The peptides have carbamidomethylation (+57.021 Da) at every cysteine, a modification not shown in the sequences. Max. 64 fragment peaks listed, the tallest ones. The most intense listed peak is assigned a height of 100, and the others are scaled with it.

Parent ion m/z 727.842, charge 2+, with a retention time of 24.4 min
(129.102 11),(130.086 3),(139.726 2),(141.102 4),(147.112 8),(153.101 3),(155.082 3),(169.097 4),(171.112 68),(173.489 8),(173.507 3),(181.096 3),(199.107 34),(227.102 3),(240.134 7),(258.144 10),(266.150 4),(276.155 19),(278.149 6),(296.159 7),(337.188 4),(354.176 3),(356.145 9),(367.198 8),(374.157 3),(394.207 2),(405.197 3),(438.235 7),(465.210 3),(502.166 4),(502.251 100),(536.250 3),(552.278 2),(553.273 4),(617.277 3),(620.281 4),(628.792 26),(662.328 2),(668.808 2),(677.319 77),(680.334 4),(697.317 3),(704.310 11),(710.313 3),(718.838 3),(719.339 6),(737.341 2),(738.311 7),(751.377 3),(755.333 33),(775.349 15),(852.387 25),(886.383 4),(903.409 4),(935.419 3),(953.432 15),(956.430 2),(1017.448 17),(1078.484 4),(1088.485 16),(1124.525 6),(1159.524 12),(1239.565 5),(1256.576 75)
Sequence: TPPAANQASDPEEK
Assignment confidence: 99%
Mods: none; Backbone bonds with an ion: 13 of 13; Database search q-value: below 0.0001; From protein: Purkinje cell protein 4-like protein 1 (Pcp4l1, Q6W8Q3); Position in protein: 8-21; Neutral mass: 1453.669 Da
Annotated peaks: 502.251 [y(4)]; 677.319 [y(13)(2+)]; 1256.576 [y(12)]; 171.112 [a(2)]; 199.107 [b(2)]; 628.792 [y(12)(2+)]; 276.155 [y(2)]; 1017.448 [y(9)]; 1088.485 [y(10)]; 775.349 [y(7)]; 953.432 [b(10)]; 1159.524 [y(11)]; 129.102 [y(1)-H2O]; 704.310 [y(6)]; 258.144 [y(2)-H2O]; 356.145 [internal PEE]; 147.112 [y(1)]; 367.198 [b(4)]; 438.235 [b(5)]; 296.159 [b(3)]; 240.134 [internal PAA]; 278.149 [b(3)-H2O]; 886.383 [y(8)-NH3]; 266.150 [internal PPA]; 337.188 [internal PPAA]; 620.281 [y(12)-NH3(2+)]; 169.097 [internal PA]; 903.409 [y(8)]; 553.273 [internal PAANQA]; 141.102 [internal PA-CO]; 680.334 [b(7)]; 227.102 [internal PE]; 935.419 [b(10)-H2O]; 617.277 [y(5)]; 130.086 [y(1)-NH3]; 718.838 [precursor-H2O(2+)]; 751.377 [b(8)]; 405.197 [y(3)]; 354.176 [internal PAAN]; 181.096 [b(2)-H2O]; 552.278 [b(6)]; 668.808 [y(13)-NH3(2+)]; 662.328 [b(7)-H2O]

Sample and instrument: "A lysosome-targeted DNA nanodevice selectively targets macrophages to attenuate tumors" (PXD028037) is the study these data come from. The biological material was derived from Mus musculus. The study asks why tumor-associated macrophages cross-present antigens poorly, linking this to hyperactive lysosomal cysteine protease activity, and tests a lysosome-targeted DNA nanodevice (E64-DNA) that inhibits these proteases in mouse tumor models. Proteomics compared whole-cell lysates of M1 and M2 bone marrow-derived macrophages and sorted M1-like and M2-like tumor-associated macrophages. Proteolysis: trypsin. Spectra were acquired by HCD fragmentation; the instrument was Orbitrap Fusion Lumos.